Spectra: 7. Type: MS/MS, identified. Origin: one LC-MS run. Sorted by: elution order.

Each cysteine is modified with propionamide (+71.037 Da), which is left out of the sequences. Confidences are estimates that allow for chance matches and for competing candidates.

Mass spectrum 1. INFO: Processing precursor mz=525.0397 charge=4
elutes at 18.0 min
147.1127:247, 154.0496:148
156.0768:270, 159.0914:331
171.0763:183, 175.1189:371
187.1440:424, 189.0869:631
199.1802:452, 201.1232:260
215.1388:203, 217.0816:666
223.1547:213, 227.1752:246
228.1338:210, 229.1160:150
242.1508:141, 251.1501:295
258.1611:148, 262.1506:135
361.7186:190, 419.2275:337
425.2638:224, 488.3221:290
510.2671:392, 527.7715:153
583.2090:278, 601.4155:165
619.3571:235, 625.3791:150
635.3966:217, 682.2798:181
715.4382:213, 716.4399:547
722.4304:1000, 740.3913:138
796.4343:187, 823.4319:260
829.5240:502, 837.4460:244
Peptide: LQQVLHAGSGPCLPHLLSR
Reliability: highly likely, 90%
Mods: only the fixed ones
Fragment annotation: 175.1189 (y1); 242.1508 (b2); 262.1506 (y2); 361.7186 (y6 2+); 488.3221 (y4); 625.3791 (y5); 722.4304 (y6)

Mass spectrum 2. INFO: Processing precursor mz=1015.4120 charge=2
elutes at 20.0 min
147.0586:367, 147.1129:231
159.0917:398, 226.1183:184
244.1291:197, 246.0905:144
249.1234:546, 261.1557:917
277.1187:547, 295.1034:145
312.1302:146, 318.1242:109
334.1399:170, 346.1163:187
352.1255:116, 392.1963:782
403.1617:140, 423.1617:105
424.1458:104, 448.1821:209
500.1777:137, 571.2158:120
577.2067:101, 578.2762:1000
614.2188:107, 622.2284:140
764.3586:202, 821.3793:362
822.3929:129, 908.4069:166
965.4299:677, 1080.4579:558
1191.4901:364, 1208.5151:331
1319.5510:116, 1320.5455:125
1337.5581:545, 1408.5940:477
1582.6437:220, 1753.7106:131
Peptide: FEGNCAEQDGSGWWMNK
Reliability: almost certain, 99%
Mods: only the fixed ones
Fragment annotation: 147.1129 (y1); 159.0917 (imm. W); 244.1291 (y2-NH3); 246.0905 (int(CA)); 249.1234 (a2); 261.1557 (y2); 277.1187 (b2); 334.1399 (b3); 346.1163 (int(GNC)); 392.1963 (y3); 448.1821 (b4); 578.2762 (y4); 622.2284 (b5); 764.3586 (y5); 821.3793 (y6); 908.4069 (y7); 965.4299 (y8); 1080.4579 (y9); 1191.4901 (y10-NH3); 1208.5151 (y10); 1319.5510 (y11-H2O); 1320.5455 (y11-H2O iso1); 1337.5581 (y11); 1408.5940 (y12); 1582.6437 (y13); 1753.7106 (y15)

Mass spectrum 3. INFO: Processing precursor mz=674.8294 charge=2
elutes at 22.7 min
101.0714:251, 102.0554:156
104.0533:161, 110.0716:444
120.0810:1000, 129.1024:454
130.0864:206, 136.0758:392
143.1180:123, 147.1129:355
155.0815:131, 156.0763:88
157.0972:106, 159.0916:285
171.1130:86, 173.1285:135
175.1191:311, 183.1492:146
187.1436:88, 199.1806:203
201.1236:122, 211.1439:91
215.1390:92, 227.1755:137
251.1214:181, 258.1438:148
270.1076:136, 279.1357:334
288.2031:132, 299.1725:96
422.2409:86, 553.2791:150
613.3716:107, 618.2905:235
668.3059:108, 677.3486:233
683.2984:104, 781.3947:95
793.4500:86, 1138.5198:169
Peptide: LPGDNALDMFQK
Reliability: almost certain, 99%
Mods: none
Fragment annotation: 101.0714 (imm. Q); 104.0533 (imm. M); 120.0810 (imm. F); 129.1024 (y1-H2O); 130.0864 (y1-NH3); 147.1129 (y1); 183.1492 (a2); 211.1439 (b2); 258.1438 (y2-NH3); 270.1076 (int(PGD)); 299.1725 (int(NAL)); 422.2409 (y3); 553.2791 (y4); 618.2905 (y11 2+); 668.3059 (y5); 781.3947 (y6); 1138.5198 (y10)

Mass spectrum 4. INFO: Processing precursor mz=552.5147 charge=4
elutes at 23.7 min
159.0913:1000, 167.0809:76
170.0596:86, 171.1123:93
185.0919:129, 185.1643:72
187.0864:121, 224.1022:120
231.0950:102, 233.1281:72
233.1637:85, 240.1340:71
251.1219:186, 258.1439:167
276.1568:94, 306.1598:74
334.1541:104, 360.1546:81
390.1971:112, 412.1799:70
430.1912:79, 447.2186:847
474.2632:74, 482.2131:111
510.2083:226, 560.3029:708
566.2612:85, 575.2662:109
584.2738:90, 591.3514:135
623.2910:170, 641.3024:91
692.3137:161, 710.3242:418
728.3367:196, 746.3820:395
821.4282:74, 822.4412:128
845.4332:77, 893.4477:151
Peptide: EGFGHLSPTGTTEFWLGNEK
Reliability: highly likely, 90%
Mods: none
Fragment annotation: 159.0913 (imm. W); 167.0809 (int(SP-H2O)); 171.1123 (int(LG)); 185.0919 (int(SP)); 187.0864 (y3-NH3 2+); 231.0950 (int(TE)); 258.1439 (y2-H2O); 276.1568 (y2); 306.1598 (int(FW-CO)); 334.1541 (int(FW)); 390.1971 (y3); 430.1912 (y4-NH3); 447.2186 (y4); 510.2083 (b5-H2O); 560.3029 (y5); 584.2738 (b12-H2O 2+); 623.2910 (b6-H2O); 641.3024 (b6); 710.3242 (b7-H2O); 728.3367 (b7); 746.3820 (y6); 893.4477 (y7)

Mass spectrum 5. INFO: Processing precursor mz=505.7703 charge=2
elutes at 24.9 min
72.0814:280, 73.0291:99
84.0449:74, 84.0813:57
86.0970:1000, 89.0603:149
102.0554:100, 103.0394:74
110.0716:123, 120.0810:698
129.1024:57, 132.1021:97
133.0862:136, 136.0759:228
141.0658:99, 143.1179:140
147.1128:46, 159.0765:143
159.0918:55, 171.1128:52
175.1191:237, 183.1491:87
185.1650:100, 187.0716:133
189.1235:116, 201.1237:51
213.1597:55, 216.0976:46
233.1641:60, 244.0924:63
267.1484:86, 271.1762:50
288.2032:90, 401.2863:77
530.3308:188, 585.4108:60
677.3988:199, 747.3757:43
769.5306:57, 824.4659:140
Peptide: GEFFELIR
Reliability: almost certain, 99%
Mods: none
Fragment annotation: 84.0449 (imm. E-H2O); 86.0970 (imm. L/I); 102.0554 (imm. E); 120.0810 (imm. F); 159.0765 (a2); 175.1191 (y1); 187.0716 (b2); 271.1762 (y2-NH3); 288.2032 (y2); 401.2863 (y3); 530.3308 (y4); 677.3988 (y5); 824.4659 (y6)

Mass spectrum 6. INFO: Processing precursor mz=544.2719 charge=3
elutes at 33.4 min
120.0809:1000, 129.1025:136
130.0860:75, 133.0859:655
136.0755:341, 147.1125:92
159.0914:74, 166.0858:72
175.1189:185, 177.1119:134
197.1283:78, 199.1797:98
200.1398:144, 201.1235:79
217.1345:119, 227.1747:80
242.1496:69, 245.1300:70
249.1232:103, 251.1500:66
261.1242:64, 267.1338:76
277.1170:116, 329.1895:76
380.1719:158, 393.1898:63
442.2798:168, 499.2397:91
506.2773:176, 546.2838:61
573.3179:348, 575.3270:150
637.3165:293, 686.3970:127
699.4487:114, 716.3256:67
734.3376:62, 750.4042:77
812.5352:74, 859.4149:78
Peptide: QLSFEEFIMLM[+15.9949]AR
Reliability: almost certain, 99%
Mods: oxidation on M11
Fragment annotation: 120.0809 (imm. F); 175.1189 (y1); 242.1496 (b2); 245.1300 (y4-NH3 2+); 393.1898 (y3); 442.2798 (y4-CH4SO); 506.2773 (y4); 573.3179 (y5-CH4SO); 637.3165 (y5); 716.3256 (b6-H2O); 734.3376 (b6); 750.4042 (y6)

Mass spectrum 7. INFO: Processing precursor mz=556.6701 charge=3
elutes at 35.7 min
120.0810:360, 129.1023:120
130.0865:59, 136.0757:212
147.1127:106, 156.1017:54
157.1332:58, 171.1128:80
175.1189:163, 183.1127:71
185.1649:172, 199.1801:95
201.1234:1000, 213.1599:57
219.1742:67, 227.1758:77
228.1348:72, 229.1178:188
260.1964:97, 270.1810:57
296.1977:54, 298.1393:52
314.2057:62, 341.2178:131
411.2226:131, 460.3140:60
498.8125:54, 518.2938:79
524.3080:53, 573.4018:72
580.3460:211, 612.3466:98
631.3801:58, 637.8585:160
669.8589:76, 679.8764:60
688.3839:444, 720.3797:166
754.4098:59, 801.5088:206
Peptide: IGVAIGDQILDLSIIK
Reliability: almost certain, 99%
Mods: none
Fragment annotation: 129.1023 (y1-H2O); 130.0865 (y1-NH3); 147.1127 (y1); 171.1128 (b2); 260.1964 (y2); 270.1810 (b3); 341.2178 (b4); 460.3140 (y4); 573.4018 (y5); 754.4098 (b8); 801.5088 (y7)

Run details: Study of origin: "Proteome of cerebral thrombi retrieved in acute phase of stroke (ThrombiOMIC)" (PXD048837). The sample derives from Homo sapiens. The sample was digested using trypsin. The measurements used Q Exactive as the mass spectrometer and HCD for fragmentation.